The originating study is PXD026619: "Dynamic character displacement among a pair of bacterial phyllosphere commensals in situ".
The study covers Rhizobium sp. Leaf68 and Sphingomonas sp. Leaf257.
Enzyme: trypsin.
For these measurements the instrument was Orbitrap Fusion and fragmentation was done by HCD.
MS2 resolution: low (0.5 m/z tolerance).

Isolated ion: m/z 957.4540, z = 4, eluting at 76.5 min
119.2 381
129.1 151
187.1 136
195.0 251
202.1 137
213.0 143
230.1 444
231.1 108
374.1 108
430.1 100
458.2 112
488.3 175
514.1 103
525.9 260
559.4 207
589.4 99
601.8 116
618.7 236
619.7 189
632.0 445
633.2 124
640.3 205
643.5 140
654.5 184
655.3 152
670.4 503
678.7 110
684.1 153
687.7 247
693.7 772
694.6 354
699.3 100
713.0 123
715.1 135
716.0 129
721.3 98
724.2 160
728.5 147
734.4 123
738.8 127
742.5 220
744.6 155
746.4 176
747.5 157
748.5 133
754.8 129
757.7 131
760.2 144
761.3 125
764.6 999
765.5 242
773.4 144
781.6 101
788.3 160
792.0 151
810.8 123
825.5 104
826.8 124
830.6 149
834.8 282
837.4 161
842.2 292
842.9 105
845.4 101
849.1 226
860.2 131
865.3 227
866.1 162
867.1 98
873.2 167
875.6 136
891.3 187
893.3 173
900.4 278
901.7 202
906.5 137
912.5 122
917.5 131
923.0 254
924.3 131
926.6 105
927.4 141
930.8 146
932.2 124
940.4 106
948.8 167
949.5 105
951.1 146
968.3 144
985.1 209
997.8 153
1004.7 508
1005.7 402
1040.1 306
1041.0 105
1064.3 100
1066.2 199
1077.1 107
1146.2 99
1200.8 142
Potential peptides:
1. TQPMTRDEFEDDAPDAPVEHVALPDSEFKAELAR (almost certain)
Modified residues: none
Calculated monoisotopic mass: 3825.7792 Da
Explained intensity: 21%
Bond coverage: 8 of 33
Protein match: Sigma-70 family RNA polymerase sigma factor (N4G62_11480, A0ABU5LRT7)
Protein positions: 2-35
Order not shown by the fragments: T1-M4, T5-D7, E8-E10, D11-A13, P14-D15, P17-F28, K29-A30, E31-R34
Peak identities: 458.2 -> b4+ | 488.3 -> y4+ | 559.4 -> y5+ or b5+ | 618.7 -> b10++ | 632.0 -> y11++ or y17-H2O+++ | 670.4 -> y18+++ | 687.7 -> y6+ | 764.6 -> y21+++ | 830.6 -> b7+ | 1004.7 -> y18++ | 1040.1 -> y19++ | 1146.2 -> y21++